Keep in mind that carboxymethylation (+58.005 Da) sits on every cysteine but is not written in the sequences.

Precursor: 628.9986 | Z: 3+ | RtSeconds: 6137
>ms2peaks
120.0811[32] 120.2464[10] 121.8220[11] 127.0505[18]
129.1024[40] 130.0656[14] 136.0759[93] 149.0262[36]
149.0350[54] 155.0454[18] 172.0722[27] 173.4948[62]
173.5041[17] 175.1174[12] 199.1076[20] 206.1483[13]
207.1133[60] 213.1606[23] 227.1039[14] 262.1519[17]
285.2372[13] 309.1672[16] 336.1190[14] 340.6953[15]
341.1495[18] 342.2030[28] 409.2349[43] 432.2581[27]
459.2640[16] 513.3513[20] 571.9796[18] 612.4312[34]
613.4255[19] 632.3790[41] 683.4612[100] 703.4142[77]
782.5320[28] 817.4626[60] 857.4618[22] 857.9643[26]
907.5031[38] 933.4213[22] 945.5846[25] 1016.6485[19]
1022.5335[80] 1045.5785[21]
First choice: GNPENIEDAYVAVIRPK
Assignment confidence: 90%
Molecular formula: C83H133N23O27; Backbone bonds with an ion: 6 of 16; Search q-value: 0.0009; Organism: Homo sapiens; Order not fixed by the main ion series: G1-N2, P3-A9, I14-K17
Matched peaks: 513.3513 [y_4+], 612.4312 [y_5+], 683.4612 [y_6+], 782.5320 [y_7+], 945.5846 [y_8+], 857.4618 [y_15++], 571.9796 [y_15+++], 172.0722 [b_2+], 129.1024 [y_1-H2O+], 155.0454 [b_2-NH3+], 341.1495 [NPE internal], 136.0759 [Y immonium], 857.9643 [y_15++ isotope]
Probable second peptide in the scan: AYDGFASIGISR, charge 2, m/z 628.82; its peaks: 262.1519 [y_2+], 432.2581 [y_4+], 632.3790 [y_6+], 703.4142 [y_7+], 907.5031 [y_9+], 1022.5335 [y_10+]

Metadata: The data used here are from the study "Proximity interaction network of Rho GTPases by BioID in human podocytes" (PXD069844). Sample source (organism): Homo sapiens. Sample conditions: material: immortalized podocytes, streptavidin pulldown; treatment: BioID bait Rac1; genotype: wild type. Proteolysis was carried out with trypsin. The instrument used was Orbitrap Fusion.